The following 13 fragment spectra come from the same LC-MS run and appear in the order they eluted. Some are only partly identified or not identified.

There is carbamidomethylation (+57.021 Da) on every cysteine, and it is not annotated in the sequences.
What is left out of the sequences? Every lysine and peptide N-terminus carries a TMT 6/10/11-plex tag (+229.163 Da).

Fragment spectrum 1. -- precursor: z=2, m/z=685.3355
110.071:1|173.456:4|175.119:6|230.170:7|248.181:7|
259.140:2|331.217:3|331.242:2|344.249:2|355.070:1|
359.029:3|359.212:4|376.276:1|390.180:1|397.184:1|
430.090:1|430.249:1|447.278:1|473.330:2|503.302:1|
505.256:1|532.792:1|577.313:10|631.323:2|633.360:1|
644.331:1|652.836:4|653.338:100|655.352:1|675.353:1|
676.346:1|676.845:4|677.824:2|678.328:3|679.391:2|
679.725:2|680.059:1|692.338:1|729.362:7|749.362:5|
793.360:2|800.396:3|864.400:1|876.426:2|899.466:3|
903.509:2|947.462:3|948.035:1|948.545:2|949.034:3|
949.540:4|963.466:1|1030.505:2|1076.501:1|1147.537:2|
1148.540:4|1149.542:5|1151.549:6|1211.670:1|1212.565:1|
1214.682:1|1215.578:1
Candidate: EATM[Oxidation]DAVMTR
Chance of being right: 0.90
Mass error: -1.2 ppm
Backbone bonds with an ion: 7 of 9
Matched peaks:
m/z 653.338: precursor-CH4SO²⁺
m/z 577.313: y5
m/z 729.362: b5-CH4SO
m/z 230.170: whole tag
m/z 175.119: y1
m/z 359.212: b1
m/z 331.217: a1
m/z 899.466: b7-CH4SO
m/z 800.396: b6-CH4SO
m/z 947.462: y9-CH4SO
m/z 678.328: b4
m/z 793.360: b5
m/z 259.140: y2-NH3
m/z 876.426: y8-CH4SO
m/z 1030.505: b8-CH4SO
m/z 390.180: y3-NH3
m/z 692.338: y6
m/z 503.302: a3
m/z 430.249: b2
m/z 864.400: b6
m/z 963.466: b7
m/z 1076.501: b8-H2O

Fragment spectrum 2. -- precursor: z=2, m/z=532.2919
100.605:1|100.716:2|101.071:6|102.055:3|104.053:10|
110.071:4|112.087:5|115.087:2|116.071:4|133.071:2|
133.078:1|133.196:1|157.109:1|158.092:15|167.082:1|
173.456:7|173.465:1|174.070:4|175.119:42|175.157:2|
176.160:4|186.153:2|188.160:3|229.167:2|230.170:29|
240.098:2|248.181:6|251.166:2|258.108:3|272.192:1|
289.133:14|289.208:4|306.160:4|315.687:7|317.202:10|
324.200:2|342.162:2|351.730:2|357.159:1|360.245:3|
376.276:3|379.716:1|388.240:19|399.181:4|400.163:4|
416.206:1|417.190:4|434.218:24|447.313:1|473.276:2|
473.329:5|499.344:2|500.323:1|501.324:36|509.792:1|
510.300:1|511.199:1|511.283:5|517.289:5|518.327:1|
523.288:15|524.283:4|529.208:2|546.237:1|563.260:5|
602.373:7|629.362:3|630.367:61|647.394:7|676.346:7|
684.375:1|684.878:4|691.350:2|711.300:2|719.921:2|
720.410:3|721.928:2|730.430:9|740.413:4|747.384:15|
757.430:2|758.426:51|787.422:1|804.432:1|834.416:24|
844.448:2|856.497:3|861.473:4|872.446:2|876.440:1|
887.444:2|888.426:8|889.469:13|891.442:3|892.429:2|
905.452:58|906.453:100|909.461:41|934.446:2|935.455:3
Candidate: SALEQMR
Chance of being right: 0.99
Mass error: -0.2 ppm
Backbone bonds with an ion: 6 of 6
Matched peaks:
m/z 630.367: b4
m/z 758.426: b5
m/z 175.119: y1
m/z 501.324: b3
m/z 230.170: whole tag
m/z 434.218: y3
m/z 388.240: b2
m/z 523.288: precursor-H2O²⁺
m/z 158.092: y1-NH3
m/z 747.384: y6
m/z 289.133: y2-NH3
m/z 889.469: b6
m/z 317.202: b1
m/z 104.053: imm(M)
m/z 730.430: a5
m/z 676.346: y5
m/z 602.373: a4
m/z 101.071: imm(Q)
m/z 112.087: imm(R-NH3)
m/z 563.260: y4
m/z 473.329: a3
m/z 417.190: y3-NH3
m/z 289.208: a1
m/z 306.160: y2
m/z 861.473: a6
m/z 740.413: b5-H2O
m/z 360.245: a2
m/z 102.055: imm(E)
m/z 258.108: internal EQ
m/z 872.446: b6-NH3
m/z 240.098: internal EQ-H2O
m/z 546.237: y4-NH3
m/z 416.206: y3-H2O
m/z 157.109: y1-H2O

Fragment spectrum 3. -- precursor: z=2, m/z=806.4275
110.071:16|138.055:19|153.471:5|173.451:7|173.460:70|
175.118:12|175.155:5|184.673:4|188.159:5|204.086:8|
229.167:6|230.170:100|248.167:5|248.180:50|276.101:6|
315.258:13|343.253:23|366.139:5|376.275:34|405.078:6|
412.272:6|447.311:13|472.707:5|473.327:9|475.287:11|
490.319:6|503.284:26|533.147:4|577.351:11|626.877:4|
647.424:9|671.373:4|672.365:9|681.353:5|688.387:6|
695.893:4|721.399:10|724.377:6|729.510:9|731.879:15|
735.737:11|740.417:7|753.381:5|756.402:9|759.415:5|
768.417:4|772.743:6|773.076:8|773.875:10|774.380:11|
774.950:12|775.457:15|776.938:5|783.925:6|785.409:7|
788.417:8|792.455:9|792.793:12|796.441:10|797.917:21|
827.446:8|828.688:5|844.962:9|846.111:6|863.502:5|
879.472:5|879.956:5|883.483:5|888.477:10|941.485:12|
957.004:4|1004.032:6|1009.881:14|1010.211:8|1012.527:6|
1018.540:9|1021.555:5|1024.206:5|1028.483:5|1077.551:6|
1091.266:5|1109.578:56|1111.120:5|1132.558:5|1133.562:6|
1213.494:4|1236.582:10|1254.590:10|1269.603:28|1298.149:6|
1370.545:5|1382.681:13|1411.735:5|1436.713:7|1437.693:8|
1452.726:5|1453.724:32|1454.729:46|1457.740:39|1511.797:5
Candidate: LCPANSYSNK
Chance of being right: 0.90
Mass error: -5.4 ppm
Backbone bonds with an ion: 9 of 9
Matched peaks:
m/z 230.170: whole tag
m/z 1109.578: y8
m/z 376.275: y1
m/z 1269.603: y9
m/z 503.284: b2
m/z 343.253: b1
m/z 797.917: precursor-NH3²⁺
m/z 315.258: a1
m/z 941.485: y6
m/z 577.351: y3
m/z 475.287: a2
m/z 1236.582: b9
m/z 827.446: y5
m/z 785.409: b5
m/z 740.417: y4
m/z 1012.527: y7
m/z 490.319: y2
m/z 671.373: b4

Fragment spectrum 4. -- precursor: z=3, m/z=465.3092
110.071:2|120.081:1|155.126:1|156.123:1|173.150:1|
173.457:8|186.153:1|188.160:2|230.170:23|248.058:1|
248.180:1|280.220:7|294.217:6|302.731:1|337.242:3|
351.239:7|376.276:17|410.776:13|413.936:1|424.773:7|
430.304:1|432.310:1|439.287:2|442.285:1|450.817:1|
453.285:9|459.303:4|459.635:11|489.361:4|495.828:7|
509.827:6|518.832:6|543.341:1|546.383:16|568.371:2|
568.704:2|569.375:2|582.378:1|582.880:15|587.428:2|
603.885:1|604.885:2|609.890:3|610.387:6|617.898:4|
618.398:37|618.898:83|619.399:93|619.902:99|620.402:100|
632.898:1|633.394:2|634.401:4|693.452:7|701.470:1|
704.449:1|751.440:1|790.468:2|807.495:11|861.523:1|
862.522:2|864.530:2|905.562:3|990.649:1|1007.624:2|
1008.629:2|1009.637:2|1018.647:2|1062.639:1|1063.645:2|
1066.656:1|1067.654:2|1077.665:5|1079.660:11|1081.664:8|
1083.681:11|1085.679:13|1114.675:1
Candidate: KGGIGFK
Chance of being right: 0.35
Matched peaks:
m/z 230.170: whole tag
m/z 376.276: y1
m/z 459.635: precursor-NH3³⁺
m/z 807.495: y6
m/z 693.452: y4
m/z 351.239: b3²⁺
m/z 509.827: b6²⁺
m/z 294.217: b1²⁺
m/z 459.303: precursor-H2O³⁺
m/z 1018.647: b6
m/z 790.468: y6-NH3
m/z 587.428: b1
m/z 701.470: b3
m/z 120.081: imm(F)
m/z 990.649: a6

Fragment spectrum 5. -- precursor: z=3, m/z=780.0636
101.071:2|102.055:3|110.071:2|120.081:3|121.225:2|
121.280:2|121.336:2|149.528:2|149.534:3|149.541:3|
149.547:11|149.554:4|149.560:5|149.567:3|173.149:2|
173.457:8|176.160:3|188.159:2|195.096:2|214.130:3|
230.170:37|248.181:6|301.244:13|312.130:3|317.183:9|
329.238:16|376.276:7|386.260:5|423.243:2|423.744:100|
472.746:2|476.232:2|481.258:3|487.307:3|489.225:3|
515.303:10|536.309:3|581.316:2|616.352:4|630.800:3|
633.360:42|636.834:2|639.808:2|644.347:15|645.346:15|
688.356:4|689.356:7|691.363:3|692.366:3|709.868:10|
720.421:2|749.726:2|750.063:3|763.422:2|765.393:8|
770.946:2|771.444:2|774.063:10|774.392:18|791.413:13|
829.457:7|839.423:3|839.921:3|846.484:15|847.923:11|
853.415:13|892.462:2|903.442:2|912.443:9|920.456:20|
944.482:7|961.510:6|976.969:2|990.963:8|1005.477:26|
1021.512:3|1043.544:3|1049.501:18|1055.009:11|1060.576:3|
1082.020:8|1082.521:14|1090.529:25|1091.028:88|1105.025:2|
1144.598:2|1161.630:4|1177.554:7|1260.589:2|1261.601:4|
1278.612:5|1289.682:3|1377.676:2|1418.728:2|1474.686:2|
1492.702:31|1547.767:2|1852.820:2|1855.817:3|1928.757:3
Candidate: VGEEFEEQTVDGRPCK
Chance of being right: 0.99
Mass error: +0.6 ppm
Backbone bonds with an ion: 14 of 15
Matched peaks:
m/z 423.744: y5²⁺
m/z 633.360: y3
m/z 230.170: whole tag
m/z 1492.702: b11
m/z 1005.477: y15²⁺
m/z 920.456: b6
m/z 1049.501: b7
m/z 774.392: y11²⁺
m/z 329.238: b1
m/z 644.347: b4
m/z 645.346: y9²⁺
m/z 846.484: y5
m/z 791.413: b5
m/z 301.244: a1
m/z 853.415: b13²⁺
m/z 847.923: y12²⁺
m/z 709.868: y10²⁺
m/z 515.303: b3
m/z 774.063: precursor-H2O³⁺
m/z 912.443: y13²⁺
m/z 317.183: y3²⁺
m/z 376.276: y1
m/z 829.457: y5-NH3
m/z 944.482: y6-NH3
m/z 1177.554: b8
m/z 961.510: y6
m/z 386.260: b2
m/z 1278.612: b9
m/z 616.352: a4
m/z 1161.630: y8
m/z 1021.512: a7
m/z 536.309: y2
m/z 1043.544: y7-NH3
m/z 102.055: imm(E)
m/z 120.081: imm(F)
m/z 481.258: y6²⁺
m/z 487.307: a3
m/z 1289.682: y9
m/z 214.130: internal GR
m/z 1060.576: y7
m/z 636.834: y9-NH3²⁺
m/z 903.442: y13-H2O²⁺
m/z 892.462: a6
m/z 1260.589: b9-H2O
m/z 1474.686: b11-H2O
m/z 1418.728: y10
m/z 1377.676: b10
m/z 472.746: y6-NH3²⁺
m/z 581.316: y8²⁺
m/z 976.969: y14²⁺
m/z 1547.767: y11
m/z 1144.598: y8-NH3
m/z 101.071: imm(Q)
m/z 763.422: a5

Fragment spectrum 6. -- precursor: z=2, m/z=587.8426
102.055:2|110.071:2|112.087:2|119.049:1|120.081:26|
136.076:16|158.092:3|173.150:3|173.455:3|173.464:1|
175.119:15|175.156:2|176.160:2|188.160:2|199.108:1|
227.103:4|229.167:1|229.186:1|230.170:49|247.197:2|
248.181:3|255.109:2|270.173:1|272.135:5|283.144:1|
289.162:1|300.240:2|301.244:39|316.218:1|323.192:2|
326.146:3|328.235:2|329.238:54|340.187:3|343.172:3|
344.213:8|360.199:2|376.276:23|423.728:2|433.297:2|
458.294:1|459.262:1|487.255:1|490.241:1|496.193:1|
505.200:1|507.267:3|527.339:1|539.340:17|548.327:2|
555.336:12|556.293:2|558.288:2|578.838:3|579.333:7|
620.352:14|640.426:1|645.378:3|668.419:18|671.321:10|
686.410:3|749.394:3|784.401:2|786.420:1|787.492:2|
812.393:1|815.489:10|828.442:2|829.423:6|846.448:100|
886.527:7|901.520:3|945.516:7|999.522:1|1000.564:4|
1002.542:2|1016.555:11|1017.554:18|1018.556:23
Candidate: VPELFANR
Chance of being right: 0.99
Mass error: -0.2 ppm
Backbone bonds with an ion: 7 of 7
Matched peaks:
m/z 846.448: y7
m/z 329.238: b1
m/z 230.170: whole tag
m/z 301.244: a1
m/z 120.081: imm(F)
m/z 668.419: b4
m/z 175.119: y1
m/z 620.352: y5
m/z 555.336: b3
m/z 815.489: b5
m/z 579.333: precursor-NH3²⁺
m/z 886.527: b6
m/z 829.423: y7-NH3
m/z 272.135: y2-NH3
m/z 227.103: internal PE
m/z 1000.564: b7
m/z 340.187: internal PEL
m/z 749.394: y6
m/z 507.267: y4
m/z 578.838: precursor-H2O²⁺
m/z 343.172: y3-NH3
m/z 158.092: y1-NH3
m/z 102.055: imm(E)
m/z 787.492: a5
m/z 112.087: imm(R-NH3)
m/z 360.199: y3
m/z 423.728: y7²⁺
m/z 828.442: y7-H2O
m/z 487.255: internal PELF
m/z 490.241: y4-NH3
m/z 527.339: a3
m/z 640.426: a4
m/z 289.162: y2
m/z 199.108: internal PE-CO

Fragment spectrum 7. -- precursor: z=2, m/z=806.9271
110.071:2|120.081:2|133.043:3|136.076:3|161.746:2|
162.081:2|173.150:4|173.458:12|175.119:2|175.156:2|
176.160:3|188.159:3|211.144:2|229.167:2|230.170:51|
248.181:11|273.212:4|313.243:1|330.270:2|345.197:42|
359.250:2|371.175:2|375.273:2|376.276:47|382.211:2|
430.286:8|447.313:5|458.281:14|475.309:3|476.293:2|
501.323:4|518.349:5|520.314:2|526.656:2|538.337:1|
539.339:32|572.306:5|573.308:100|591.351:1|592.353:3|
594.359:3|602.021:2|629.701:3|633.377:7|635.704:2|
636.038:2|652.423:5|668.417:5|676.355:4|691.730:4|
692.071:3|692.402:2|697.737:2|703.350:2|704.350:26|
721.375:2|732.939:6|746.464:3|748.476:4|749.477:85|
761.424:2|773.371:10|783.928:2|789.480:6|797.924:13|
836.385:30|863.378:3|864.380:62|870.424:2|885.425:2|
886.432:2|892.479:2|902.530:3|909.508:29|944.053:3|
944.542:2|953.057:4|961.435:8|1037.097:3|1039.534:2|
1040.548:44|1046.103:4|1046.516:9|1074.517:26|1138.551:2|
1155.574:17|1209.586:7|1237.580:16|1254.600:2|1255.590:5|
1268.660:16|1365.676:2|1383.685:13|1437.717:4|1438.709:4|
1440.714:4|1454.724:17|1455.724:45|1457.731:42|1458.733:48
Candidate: DLDMCPLYK
Chance of being right: 0.99
Mass error: -0.6 ppm
Backbone bonds with an ion: 8 of 8
Matched peaks:
m/z 573.308: b3
m/z 749.477: y4
m/z 864.380: b5
m/z 230.170: whole tag
m/z 376.276: y1
m/z 1040.548: y6
m/z 345.197: b1
m/z 539.339: y2
m/z 836.385: a5
m/z 909.508: y5
m/z 1074.517: b7
m/z 704.350: b4
m/z 1155.574: y7
m/z 1237.580: b8
m/z 1268.660: y8
m/z 458.281: b2
m/z 797.924: precursor-H2O²⁺
m/z 1046.516: a7
m/z 430.286: a2
m/z 961.435: b6
m/z 1209.586: a8
m/z 652.423: y3
m/z 676.355: a4
m/z 136.076: imm(Y)
m/z 133.043: imm(C(cam))
m/z 1138.551: y7-NH3
m/z 371.175: internal CPL
m/z 892.479: y5-NH3
m/z 359.250: y1-NH3
m/z 211.144: internal PL

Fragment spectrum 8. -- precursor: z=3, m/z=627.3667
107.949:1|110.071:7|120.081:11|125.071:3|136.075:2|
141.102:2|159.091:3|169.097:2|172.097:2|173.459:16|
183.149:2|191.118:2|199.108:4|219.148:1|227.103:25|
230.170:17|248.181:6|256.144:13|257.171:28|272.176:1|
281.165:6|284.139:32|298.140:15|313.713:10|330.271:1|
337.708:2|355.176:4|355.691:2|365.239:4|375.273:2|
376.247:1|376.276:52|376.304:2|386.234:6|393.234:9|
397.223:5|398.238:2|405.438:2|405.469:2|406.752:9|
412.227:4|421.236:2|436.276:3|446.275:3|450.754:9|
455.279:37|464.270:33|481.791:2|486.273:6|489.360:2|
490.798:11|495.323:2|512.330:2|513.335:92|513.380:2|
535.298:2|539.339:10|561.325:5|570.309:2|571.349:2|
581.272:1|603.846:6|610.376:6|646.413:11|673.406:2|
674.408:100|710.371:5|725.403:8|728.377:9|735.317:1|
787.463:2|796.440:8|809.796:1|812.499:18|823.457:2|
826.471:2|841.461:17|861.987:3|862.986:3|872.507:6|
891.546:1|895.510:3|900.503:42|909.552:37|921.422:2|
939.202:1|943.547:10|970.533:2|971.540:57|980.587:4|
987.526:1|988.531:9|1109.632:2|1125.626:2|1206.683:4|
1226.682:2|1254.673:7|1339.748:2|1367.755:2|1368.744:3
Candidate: YAPLPEAPWIHK
Chance of being right: 0.99
Mass error: +1.1 ppm
Backbone bonds with an ion: 11 of 11
Matched peaks:
m/z 674.408: b4
m/z 513.335: y2
m/z 971.540: b7
m/z 376.276: y1
m/z 900.503: b6
m/z 909.552: y5
m/z 455.279: y5²⁺
m/z 464.270: b2
m/z 284.139: internal PW
m/z 257.171: y2²⁺
m/z 227.103: internal PE
m/z 812.499: y4
m/z 230.170: whole tag
m/z 298.140: internal PEA
m/z 256.144: internal PW-CO
m/z 646.413: a4
m/z 490.798: y6²⁺
m/z 313.713: y3²⁺
m/z 943.547: a7
m/z 393.234: b1
m/z 406.752: y4²⁺
m/z 1254.673: b9
m/z 110.071: imm(H)
m/z 872.507: a6
m/z 603.846: y8²⁺
m/z 561.325: b3
m/z 397.223: internal PWI
m/z 1206.683: y8
m/z 199.108: internal PE-CO
m/z 365.239: a1
m/z 355.176: internal APW
m/z 980.587: y6
m/z 159.091: imm(W)
m/z 436.276: a2
m/z 495.323: y2-H2O
m/z 1367.755: b10
m/z 1226.682: a9
m/z 136.075: imm(Y)
m/z 169.097: internal AP
m/z 398.238: y4-NH3²⁺
m/z 1109.632: y7
m/z 141.102: internal AP-CO
m/z 581.272: internal PEAPW

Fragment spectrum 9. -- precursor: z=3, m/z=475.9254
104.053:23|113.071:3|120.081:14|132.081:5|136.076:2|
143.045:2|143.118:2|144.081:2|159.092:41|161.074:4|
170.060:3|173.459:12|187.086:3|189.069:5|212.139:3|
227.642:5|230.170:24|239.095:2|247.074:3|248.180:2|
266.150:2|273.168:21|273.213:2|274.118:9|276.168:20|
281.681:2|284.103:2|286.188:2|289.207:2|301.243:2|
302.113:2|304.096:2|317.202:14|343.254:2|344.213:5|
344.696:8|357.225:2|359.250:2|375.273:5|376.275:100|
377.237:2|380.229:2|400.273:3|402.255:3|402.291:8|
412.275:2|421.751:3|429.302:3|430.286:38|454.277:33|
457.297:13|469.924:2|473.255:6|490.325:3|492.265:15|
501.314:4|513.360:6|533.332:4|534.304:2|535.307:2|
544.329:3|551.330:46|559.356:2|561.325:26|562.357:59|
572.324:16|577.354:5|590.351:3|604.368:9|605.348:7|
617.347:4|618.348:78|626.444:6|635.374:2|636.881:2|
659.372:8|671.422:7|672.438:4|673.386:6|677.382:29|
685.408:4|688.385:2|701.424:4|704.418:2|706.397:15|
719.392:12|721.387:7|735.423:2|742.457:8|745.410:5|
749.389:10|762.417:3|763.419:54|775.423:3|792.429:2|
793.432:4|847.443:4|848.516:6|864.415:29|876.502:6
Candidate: SLMGMDWK
Chance of being right: 0.99
Mass error: -1.3 ppm
Backbone bonds with an ion: 7 of 7
Matched peaks:
m/z 376.275: y1
m/z 618.348: b4
m/z 562.357: y2
m/z 159.092: imm(W)
m/z 430.286: b2
m/z 677.382: y3
m/z 864.415: b6
m/z 561.325: b3
m/z 230.170: whole tag
m/z 104.053: imm(M)
m/z 273.168: y2-NH3²⁺
m/z 317.202: b1
m/z 749.389: b5
m/z 274.118: internal DW-CO
m/z 402.291: a2
m/z 659.372: y3-H2O
m/z 189.069: internal MG
m/z 161.074: internal MG-CO
m/z 533.332: a3
m/z 590.351: a4
m/z 247.074: internal MD
m/z 302.113: internal DW
m/z 281.681: y2²⁺
m/z 289.207: a1
m/z 304.096: internal GMD
m/z 469.924: precursor-H2O³⁺
m/z 412.275: b2-H2O
m/z 359.250: y1-NH3

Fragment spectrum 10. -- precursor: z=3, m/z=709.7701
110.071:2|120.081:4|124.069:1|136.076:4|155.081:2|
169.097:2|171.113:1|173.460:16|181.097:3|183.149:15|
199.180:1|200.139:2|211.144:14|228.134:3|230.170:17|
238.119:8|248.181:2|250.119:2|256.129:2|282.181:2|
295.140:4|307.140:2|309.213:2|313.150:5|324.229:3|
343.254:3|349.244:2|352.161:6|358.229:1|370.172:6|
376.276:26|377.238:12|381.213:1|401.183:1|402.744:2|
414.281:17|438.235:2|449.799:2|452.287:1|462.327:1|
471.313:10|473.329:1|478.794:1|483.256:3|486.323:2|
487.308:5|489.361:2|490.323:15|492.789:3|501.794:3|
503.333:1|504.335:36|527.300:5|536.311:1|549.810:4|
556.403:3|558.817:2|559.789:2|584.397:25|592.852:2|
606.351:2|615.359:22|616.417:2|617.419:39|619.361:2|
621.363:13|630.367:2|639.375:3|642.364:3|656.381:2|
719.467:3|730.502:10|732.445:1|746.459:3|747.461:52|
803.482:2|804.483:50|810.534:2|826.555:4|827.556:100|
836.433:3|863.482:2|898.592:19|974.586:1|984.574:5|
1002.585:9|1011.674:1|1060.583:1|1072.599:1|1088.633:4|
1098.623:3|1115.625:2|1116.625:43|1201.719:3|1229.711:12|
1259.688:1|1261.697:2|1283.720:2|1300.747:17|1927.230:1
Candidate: LQLYGPTNIAPIIQK
Chance of being right: 0.99
Mass error: +0.7 ppm
Backbone bonds with an ion: 13 of 14
Matched peaks:
m/z 827.556: y5
m/z 747.461: b4
m/z 804.483: b5
m/z 1116.625: b8
m/z 617.419: y3
m/z 504.335: y2
m/z 376.276: y1
m/z 584.397: b3
m/z 898.592: y6
m/z 414.281: y5²⁺
m/z 230.170: whole tag
m/z 1300.747: b10
m/z 183.149: internal PI-CO
m/z 211.144: internal PI
m/z 1229.711: b9
m/z 730.502: y4
m/z 471.313: b2
m/z 1002.585: b7
m/z 238.119: internal GPT-H2O
m/z 370.172: internal GPTN
m/z 313.150: internal PTN
m/z 984.574: b7-H2O
m/z 487.308: y2-NH3
m/z 295.140: internal PTN-H2O
m/z 136.076: imm(Y)
m/z 1088.633: a8
m/z 719.467: a4
m/z 343.254: b1
m/z 324.229: internal PII
m/z 1201.719: a9
m/z 556.403: a3
m/z 1098.623: b8-H2O
m/z 228.134: internal NI
m/z 282.181: internal IAP
m/z 169.097: internal AP
m/z 1283.720: b10-NH3
m/z 256.129: internal GPT
m/z 155.081: internal GP
m/z 200.139: internal NI-CO
m/z 449.799: y6²⁺
m/z 810.534: y5-NH3
m/z 309.213: y3²⁺
m/z 486.323: y2-H2O
m/z 974.586: a7
m/z 452.287: internal PIIQ
m/z 1011.674: y7

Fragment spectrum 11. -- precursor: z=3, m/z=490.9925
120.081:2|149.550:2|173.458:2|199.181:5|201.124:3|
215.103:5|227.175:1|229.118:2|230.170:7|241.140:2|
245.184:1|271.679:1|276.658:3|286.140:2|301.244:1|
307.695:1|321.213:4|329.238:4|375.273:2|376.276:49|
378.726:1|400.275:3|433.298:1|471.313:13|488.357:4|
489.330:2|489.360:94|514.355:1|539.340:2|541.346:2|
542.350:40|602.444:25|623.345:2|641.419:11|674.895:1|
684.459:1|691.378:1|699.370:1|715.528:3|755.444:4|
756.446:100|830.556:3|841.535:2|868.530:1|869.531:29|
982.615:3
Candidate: VAAAVDLIIK
Chance of being right: 0.99
Mass error: -2.1 ppm
Backbone bonds with an ion: 9 of 9
Matched peaks:
m/z 756.446: b6
m/z 489.360: y2
m/z 376.276: y1
m/z 542.350: b4
m/z 869.531: b7
m/z 602.444: y3
m/z 471.313: b3
m/z 641.419: b5
m/z 230.170: whole tag
m/z 215.103: internal VD
m/z 199.181: internal LI-CO
m/z 329.238: b1
m/z 400.275: b2
m/z 715.528: y4
m/z 830.556: y5
m/z 201.124: internal DL-CO
m/z 982.615: b8
m/z 841.535: a7
m/z 286.140: internal AVD
m/z 229.118: internal DL
m/z 227.175: internal LI
m/z 514.355: a4
m/z 245.184: y2²⁺
m/z 301.244: a1

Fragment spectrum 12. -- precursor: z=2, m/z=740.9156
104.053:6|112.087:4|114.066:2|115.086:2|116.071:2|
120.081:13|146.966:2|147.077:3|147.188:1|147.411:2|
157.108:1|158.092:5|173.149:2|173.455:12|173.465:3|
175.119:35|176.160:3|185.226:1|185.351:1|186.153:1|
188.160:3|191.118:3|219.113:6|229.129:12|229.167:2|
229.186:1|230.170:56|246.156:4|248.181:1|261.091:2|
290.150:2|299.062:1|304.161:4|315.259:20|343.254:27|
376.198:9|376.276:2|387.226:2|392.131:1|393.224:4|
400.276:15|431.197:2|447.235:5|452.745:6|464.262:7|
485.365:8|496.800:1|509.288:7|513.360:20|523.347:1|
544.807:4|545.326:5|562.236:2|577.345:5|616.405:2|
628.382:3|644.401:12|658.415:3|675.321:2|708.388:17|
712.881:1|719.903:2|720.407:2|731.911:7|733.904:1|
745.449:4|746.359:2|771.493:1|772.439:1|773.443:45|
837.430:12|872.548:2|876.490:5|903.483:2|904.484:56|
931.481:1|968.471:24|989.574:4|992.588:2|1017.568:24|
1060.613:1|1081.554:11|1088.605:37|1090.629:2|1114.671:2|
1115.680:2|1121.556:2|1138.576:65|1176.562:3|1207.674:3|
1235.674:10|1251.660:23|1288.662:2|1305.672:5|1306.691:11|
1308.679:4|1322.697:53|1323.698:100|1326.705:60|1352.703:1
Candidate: LGLMEMIAFAR
Chance of being right: 0.99
Mass error: +1.5 ppm
Backbone bonds with an ion: 10 of 10
Matched peaks:
m/z 1138.576: y10
m/z 904.484: b6
m/z 230.170: whole tag
m/z 773.443: b5
m/z 1088.605: b8
m/z 175.119: y1
m/z 343.254: b1
m/z 968.471: y8
m/z 1017.568: b7
m/z 513.360: b3
m/z 315.259: a1
m/z 708.388: y6
m/z 400.276: b2
m/z 120.081: imm(F)
m/z 644.401: b4
m/z 229.129: y2-NH3
m/z 837.430: y7
m/z 1081.554: y9
m/z 1235.674: b9
m/z 376.198: y3-NH3
m/z 485.365: a3
m/z 464.262: y4
m/z 731.911: precursor-H2O²⁺
m/z 219.113: internal AF
m/z 104.053: imm(M)
m/z 158.092: y1-NH3
m/z 876.490: a6
m/z 577.345: y5
m/z 447.235: y4-NH3
m/z 989.574: a7
m/z 246.156: y2
m/z 393.224: y3
m/z 745.449: a5
m/z 112.087: imm(R-NH3)
m/z 191.118: internal AF-CO
m/z 1207.674: a9
m/z 431.197: internal GLME
m/z 616.405: a4
m/z 261.091: internal ME
m/z 1121.556: y10-NH3
m/z 290.150: internal AFA
m/z 157.108: y1-H2O
m/z 1060.613: a8
m/z 392.131: internal MEM

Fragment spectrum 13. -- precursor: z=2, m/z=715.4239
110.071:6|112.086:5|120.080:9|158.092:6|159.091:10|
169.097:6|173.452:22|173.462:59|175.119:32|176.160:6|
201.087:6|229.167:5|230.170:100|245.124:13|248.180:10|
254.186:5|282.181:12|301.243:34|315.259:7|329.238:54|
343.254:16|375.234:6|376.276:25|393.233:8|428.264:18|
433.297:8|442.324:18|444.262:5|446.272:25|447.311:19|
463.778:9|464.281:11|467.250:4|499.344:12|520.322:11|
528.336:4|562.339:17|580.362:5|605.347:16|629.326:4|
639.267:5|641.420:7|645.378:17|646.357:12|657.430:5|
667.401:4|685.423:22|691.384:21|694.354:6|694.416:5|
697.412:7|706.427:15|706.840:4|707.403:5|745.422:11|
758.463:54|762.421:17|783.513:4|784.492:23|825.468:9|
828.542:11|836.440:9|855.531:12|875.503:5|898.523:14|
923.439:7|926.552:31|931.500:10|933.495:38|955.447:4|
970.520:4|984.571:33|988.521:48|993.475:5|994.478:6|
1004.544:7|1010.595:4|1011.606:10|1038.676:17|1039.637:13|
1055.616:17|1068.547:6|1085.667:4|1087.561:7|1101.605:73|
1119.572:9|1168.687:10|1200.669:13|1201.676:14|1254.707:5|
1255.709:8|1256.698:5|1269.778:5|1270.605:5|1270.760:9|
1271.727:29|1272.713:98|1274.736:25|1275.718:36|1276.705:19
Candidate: VLGWVAEALSR
Chance of being right: 0.99
Mass error: +2.8 ppm
Backbone bonds with an ion: 10 of 10
Matched peaks:
m/z 230.170: whole tag
m/z 1101.605: y10
m/z 329.238: b1
m/z 988.521: y9
m/z 301.243: a1
m/z 984.571: b7
m/z 175.119: y1
m/z 446.272: y4
m/z 784.492: b5
m/z 685.423: b4
m/z 442.324: b2
m/z 428.264: y4-H2O
m/z 1055.616: b8
m/z 245.124: y2-NH3
m/z 499.344: b3
m/z 855.531: b6
m/z 646.357: y6
m/z 745.422: y7
m/z 159.091: imm(W)
m/z 1168.687: b9
m/z 931.500: y8
m/z 375.234: y3
m/z 158.092: y1-NH3
m/z 657.430: a4
m/z 112.086: imm(R-NH3)
m/z 629.326: y6-NH3
Looks chimeric with: LFDASSFGK/2 at m/z 715.40, with y1 376.276, y2 433.297, y3 580.362, b3 605.347, y4 667.401, y6 825.468, y8 1087.561

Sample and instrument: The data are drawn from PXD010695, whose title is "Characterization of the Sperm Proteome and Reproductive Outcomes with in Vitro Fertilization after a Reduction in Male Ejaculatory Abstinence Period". The sample was obtained from Homo sapiens. The sample: material: sperm from semen; clinical group: normal. The proteins were cleaved with trypsin. Instrument: Orbitrap Fusion (fragmentation by HCD).